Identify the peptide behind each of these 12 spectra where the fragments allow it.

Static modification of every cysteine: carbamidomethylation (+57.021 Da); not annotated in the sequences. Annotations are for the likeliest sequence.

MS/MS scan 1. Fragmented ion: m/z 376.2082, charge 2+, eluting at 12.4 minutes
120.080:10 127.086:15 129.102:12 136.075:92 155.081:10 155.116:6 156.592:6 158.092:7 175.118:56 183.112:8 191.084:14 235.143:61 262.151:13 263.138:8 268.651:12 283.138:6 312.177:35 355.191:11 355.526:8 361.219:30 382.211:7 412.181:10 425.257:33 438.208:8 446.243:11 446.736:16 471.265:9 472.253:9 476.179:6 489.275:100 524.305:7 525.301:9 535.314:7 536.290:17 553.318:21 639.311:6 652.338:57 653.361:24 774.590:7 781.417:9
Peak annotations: no assignments
Proposed peptide: no peptide assigned
Precursor neutral mass: 750.402 Da

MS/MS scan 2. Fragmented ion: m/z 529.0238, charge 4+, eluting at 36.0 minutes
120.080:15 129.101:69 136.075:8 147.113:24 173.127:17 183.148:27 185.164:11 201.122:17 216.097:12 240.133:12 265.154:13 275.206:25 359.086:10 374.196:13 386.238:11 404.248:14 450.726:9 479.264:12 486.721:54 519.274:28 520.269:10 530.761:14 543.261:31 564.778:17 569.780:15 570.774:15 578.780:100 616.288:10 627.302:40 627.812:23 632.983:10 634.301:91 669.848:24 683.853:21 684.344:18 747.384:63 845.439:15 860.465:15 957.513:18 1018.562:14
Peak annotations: no assignments
Proposed peptide: no peptide assigned
Precursor neutral mass: 2112.066 Da

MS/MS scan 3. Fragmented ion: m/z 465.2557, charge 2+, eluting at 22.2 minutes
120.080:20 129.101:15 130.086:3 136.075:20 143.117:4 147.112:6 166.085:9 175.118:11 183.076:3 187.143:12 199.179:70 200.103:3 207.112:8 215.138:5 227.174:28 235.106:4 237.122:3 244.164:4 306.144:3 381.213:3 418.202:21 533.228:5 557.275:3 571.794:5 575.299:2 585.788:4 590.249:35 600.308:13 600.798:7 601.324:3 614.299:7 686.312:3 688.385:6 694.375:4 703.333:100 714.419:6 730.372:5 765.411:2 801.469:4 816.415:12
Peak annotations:
m/z 175.12: y(1)
m/z 418.20: y(4)
m/z 533.23: y(5)
m/z 590.25: y(6)
m/z 703.33: y(7)
m/z 816.42: y(8)
m/z 227.17: b(2)
m/z 686.31: y(7)-NH3
m/z 199.18: a(2)
Proposed peptide: IILGDGGER - very high, 99%
PTMs: none
Molecular formula: C39H68N12O14
Monoisotopic mass: 928.4978 Da
Error: -1.0 ppm
Intensity explained: 59%
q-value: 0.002
Precursor neutral mass: 928.497 Da

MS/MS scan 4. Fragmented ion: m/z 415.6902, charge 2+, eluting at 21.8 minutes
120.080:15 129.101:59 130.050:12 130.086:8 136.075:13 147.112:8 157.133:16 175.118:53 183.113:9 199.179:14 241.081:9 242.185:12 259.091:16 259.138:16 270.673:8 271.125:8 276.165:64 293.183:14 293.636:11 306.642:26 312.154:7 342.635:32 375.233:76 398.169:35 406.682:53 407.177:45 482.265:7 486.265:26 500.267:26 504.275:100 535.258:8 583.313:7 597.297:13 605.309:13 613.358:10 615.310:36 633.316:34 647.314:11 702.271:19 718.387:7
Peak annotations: no assignments
Proposed peptide: unknown
Precursor neutral mass: 829.366 Da

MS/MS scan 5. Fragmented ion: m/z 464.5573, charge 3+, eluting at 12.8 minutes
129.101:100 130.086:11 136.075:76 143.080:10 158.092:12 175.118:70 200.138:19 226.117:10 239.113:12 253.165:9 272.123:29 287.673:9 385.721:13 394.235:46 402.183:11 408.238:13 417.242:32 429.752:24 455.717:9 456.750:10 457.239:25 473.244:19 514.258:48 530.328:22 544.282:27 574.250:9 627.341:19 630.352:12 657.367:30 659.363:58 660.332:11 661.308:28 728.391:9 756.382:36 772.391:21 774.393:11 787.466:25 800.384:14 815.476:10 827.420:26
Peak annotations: no assignments
Proposed peptide: unknown
Precursor neutral mass: 1390.650 Da

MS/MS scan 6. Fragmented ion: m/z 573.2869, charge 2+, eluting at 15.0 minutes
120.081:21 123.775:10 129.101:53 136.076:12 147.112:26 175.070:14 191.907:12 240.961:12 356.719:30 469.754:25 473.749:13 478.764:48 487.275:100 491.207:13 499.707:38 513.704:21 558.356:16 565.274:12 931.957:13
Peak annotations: no assignments
Proposed peptide: not identified
Precursor neutral mass: 1144.559 Da

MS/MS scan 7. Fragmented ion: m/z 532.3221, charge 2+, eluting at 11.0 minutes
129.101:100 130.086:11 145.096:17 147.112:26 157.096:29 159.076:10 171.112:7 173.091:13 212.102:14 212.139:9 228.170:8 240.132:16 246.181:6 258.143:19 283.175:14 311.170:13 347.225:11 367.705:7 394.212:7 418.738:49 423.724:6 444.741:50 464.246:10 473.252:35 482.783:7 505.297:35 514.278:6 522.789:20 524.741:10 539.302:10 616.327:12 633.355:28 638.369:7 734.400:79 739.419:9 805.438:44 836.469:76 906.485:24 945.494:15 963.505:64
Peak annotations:
m/z 539.30: y(4)
m/z 638.37: y(5)
m/z 739.42: y(6)
m/z 836.47: y(7)
m/z 418.74: y(7)++
m/z 482.78: y(8)++
m/z 228.17: b(2)
Proposed peptide: VKPTVHNLR - high, 90%
PTMs: none
Molecular formula: C47H82N16O12
Monoisotopic mass: 1062.6298 Da
Error: -0.2 ppm
Intensity explained: 18%
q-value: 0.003
Organism: Caenorhabditis elegans
Precursor neutral mass: 1062.630 Da

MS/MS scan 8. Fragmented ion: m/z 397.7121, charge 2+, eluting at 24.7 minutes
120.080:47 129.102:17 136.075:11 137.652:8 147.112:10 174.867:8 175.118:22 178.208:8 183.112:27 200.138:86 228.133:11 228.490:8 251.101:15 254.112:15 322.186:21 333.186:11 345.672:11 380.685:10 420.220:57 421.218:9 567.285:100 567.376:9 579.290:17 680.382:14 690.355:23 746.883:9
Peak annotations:
m/z 175.12: y(1)
m/z 333.19: y(3)
m/z 420.22: y(4)
m/z 567.29: y(5)
m/z 228.13: b(2)
m/z 200.14: a(2)
m/z 120.08: imm(F)
Proposed peptide: NLFSSAR - high, 95%
PTMs: none
Molecular formula: C34H55N11O11
Monoisotopic mass: 793.4083 Da
Error: +1.8 ppm
Intensity explained: 57%
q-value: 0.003
Organism: Caenorhabditis elegans
Precursor neutral mass: 793.410 Da

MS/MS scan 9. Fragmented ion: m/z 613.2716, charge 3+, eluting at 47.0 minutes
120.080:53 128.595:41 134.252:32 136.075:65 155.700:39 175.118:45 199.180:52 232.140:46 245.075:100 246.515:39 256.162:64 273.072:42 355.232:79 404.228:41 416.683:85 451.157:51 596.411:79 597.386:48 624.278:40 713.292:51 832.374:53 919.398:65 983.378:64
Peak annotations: no assignments
Proposed peptide: unassigned
Precursor neutral mass: 1836.793 Da

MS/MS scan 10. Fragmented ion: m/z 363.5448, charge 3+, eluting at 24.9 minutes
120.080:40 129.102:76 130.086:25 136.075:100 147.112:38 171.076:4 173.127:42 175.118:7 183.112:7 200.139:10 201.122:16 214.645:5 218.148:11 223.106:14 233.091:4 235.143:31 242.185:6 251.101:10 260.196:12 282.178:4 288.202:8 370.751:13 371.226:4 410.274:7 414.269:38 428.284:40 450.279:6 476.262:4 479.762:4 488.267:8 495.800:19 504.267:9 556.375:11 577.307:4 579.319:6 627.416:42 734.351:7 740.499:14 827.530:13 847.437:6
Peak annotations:
m/z 147.11: y(1)
m/z 260.20: y(2)
m/z 504.27: y(4)
m/z 734.35: y(6)
m/z 847.44: y(7)
m/z 488.27: y(8)++
m/z 242.19: b(2)
m/z 129.10: y(1)-H2O
m/z 130.09: y(1)-NH3
m/z 371.23: y(3)-H2O
m/z 479.76: y(8)-NH3++
Proposed peptide: IKLTEDELK - high, 95%
PTMs: none
Molecular formula: C48H85N11O17
Monoisotopic mass: 1087.6125 Da
Error: +0.1 ppm
Intensity explained: 27%
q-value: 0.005
Organism: Caenorhabditis elegans
Precursor neutral mass: 1087.613 Da

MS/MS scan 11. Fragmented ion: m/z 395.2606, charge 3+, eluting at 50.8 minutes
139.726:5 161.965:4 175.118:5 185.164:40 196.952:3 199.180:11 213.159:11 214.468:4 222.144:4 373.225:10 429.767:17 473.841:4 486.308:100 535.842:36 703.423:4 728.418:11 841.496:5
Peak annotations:
m/z 175.12: y(1)
m/z 373.23: y(6)++
m/z 429.77: y(7)++
m/z 486.31: y(8)++
m/z 535.84: y(9)++
m/z 213.16: b(2)
m/z 728.42: y(6)-NH3
m/z 841.50: y(7)-NH3
m/z 185.16: a(2)
Proposed peptide: LVLLGIRPFR - very high, 98%
PTMs: none
Molecular formula: C57H98N16O11
Monoisotopic mass: 1182.7601 Da
Error: -0.1 ppm
Intensity explained: 86%
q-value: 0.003
Organism: Caenorhabditis elegans
Precursor neutral mass: 1182.760 Da

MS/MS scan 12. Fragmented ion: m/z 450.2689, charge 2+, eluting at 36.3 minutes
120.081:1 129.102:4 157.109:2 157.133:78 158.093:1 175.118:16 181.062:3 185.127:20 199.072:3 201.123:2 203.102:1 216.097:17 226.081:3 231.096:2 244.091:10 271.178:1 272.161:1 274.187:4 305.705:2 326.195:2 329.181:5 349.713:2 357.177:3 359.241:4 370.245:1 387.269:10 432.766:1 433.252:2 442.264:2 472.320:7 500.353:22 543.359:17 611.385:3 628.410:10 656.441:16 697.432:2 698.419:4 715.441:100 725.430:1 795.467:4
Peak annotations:
m/z 175.12: y(1)
m/z 359.24: y(3)
m/z 472.32: y(4)
m/z 543.36: y(5)
m/z 656.44: y(6)
m/z 244.09: b(2)
m/z 357.18: b(3)
m/z 157.11: y(1)-H2O
m/z 158.09: y(1)-NH3
m/z 271.18: y(2)-NH3
m/z 226.08: b(2)-H2O
m/z 216.10: a(2)
m/z 329.18: a(3)
Proposed peptide: NELALAIR - high, 85%
PTMs: none
Molecular formula: C39H70N12O12
Monoisotopic mass: 898.5236 Da
Error: -0.4 ppm
Intensity explained: 26%
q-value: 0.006
Precursor neutral mass: 898.523 Da

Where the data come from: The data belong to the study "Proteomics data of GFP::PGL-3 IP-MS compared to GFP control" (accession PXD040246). Sample from Caenorhabditis elegans. Recorded for this sample: material: embryos; treatment: heat stress (26 °C); extract: GFP-Trap immunoprecipitation. Proteins were digested with trypsin. How were the spectra acquired? On Orbitrap Exploris 480, using HCD.